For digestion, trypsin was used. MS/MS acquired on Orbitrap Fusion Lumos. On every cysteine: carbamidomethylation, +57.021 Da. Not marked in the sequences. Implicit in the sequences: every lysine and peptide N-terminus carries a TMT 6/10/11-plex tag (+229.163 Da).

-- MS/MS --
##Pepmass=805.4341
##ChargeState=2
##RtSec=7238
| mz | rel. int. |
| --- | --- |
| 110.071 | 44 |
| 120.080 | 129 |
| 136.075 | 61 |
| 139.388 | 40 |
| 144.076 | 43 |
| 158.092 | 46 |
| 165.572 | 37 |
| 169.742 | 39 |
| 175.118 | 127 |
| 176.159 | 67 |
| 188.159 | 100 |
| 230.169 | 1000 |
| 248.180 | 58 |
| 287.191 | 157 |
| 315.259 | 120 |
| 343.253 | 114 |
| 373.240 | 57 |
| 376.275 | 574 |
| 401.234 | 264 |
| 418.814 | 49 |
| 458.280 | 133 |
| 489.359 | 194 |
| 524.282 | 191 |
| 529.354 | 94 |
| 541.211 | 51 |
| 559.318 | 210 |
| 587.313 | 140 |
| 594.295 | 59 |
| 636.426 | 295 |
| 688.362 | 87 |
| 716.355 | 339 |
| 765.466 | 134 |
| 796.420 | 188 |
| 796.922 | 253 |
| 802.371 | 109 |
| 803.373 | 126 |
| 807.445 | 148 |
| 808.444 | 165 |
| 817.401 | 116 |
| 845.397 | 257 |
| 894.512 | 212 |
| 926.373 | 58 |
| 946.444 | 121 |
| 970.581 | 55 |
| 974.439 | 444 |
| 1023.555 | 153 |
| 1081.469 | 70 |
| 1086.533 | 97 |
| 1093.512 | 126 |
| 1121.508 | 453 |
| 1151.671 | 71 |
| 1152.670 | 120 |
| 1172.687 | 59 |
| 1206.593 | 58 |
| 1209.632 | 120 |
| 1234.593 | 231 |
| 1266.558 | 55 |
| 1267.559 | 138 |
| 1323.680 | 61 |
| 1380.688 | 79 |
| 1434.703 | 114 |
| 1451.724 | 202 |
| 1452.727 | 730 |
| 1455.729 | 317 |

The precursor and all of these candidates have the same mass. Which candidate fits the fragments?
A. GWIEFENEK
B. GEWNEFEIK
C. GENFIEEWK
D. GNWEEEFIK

It is D, GNWEEEFIK.

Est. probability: 0.99
Annotated peaks: y1 = 376.28, y2 = 489.36, y3 = 636.43, y4 = 765.47, y5 = 894.51, y6 = 1023.56, y7 = 1209.63, y8 = 1323.68, b1 = 287.19, b2 = 401.23, b3 = 587.31, b4 = 716.36, b5 = 845.40, b6 = 974.44, b7 = 1121.51, b8 = 1234.59, a2 = 373.24, a3 = 559.32, a4 = 688.36, a5 = 817.40, a6 = 946.44, a7 = 1093.51, a8 = 1206.59, precursor-H2O++ = 796.42, precursor-NH3++ = 796.92, imm(F) = 120.08, tag ion = 230.17